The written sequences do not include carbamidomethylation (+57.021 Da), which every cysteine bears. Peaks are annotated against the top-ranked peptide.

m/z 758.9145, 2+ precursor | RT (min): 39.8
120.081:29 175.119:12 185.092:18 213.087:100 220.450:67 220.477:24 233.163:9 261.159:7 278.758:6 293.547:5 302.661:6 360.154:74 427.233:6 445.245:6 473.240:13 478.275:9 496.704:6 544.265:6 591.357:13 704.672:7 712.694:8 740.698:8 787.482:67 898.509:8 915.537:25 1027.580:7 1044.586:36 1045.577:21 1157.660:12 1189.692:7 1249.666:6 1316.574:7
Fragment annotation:
120.081 → imm. F
175.119 → y1
185.092 → a2
213.087 → b2
233.163 → int(FL-CO)
261.159 → int(FL)
360.154 → b3
445.245 → a4
473.240 → b4
478.275 → y4
591.357 → y5
787.482 → y7
898.509 → y8-NH3
915.537 → y8
1044.586 → y9
1157.660 → y10
Proposed sequence: (+26)-ADFLEQPVLGFVR
Match confidence: 85%
Other possibilities: something else (15%)
Error: +3.9 ppm | Explained intensity: 69% | Backbone bonds with an ion: 8 of 12 | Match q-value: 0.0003 | Measured neutral mass: 1515.814 Da | Order not shown by the fragments: A1-D2, P7-V8, G10-V12

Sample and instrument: enzyme=trypsin. Instrument: Q Exactive HF; fragmentation: HCD.